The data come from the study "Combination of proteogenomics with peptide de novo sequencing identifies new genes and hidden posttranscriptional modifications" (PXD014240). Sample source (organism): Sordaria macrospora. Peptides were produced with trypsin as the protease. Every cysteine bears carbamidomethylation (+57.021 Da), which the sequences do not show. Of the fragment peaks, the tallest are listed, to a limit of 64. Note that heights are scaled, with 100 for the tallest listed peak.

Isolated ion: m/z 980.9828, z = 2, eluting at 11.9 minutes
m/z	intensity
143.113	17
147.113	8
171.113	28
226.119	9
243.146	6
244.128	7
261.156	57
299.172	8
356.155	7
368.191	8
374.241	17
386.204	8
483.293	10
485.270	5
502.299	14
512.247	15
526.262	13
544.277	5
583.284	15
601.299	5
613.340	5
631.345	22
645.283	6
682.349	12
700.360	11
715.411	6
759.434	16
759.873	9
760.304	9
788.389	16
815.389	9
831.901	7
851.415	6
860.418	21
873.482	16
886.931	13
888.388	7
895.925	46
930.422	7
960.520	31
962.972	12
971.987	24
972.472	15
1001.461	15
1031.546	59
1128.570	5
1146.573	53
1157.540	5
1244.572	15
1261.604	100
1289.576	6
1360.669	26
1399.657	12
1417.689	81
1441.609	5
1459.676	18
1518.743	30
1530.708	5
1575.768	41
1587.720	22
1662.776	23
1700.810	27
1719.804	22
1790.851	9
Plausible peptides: {"AVAGSGTGVDDASNKEQINK": "99%"}
Modifications: none; Calculated mass: 1959.9498 Da; Explained intensity: 90%; Backbone bonds with an ion: 18 of 19; From protein: Uncharacterized protein (SMACR_00703, A0A8S8ZWT8); Precursor neutral mass: 1959.951 Da; Peptide ends: one end was not made by the enzyme
Matched peaks:
y1	147.113
b2	171.113
y2-H2O	243.146
y2-NH3	244.128
y2	261.156
b4	299.172
b5-H2O	368.191
y3	374.241
b5	386.204
y4-NH3	485.270
y4	502.299
b7-H2O	526.262
b7	544.277
b8-H2O	583.284
b8	601.299
y5-H2O	613.340
y5	631.345
b9-H2O	682.349
b9	700.360
y6	759.434
y14++	759.873
y15++	788.389
b10	815.389
y16++	831.901
y17-H2O++	851.415
y17++	860.418
y7	873.482
y18-H2O++	886.931
y18++	895.925
b11	930.422
y8	960.520
prec-H2O++	971.987
prec-NH3++	972.472
b12	1001.461
y9	1031.546
y10-H2O	1128.570
y10	1146.573
y11-NH3	1244.572
y11	1261.604
y12	1360.669
y13-H2O	1399.657
y13	1417.689
b16	1459.676
y14	1518.743
y15	1575.768
b17	1587.720
y16	1662.776
b18	1700.810
y17	1719.804
y18	1790.851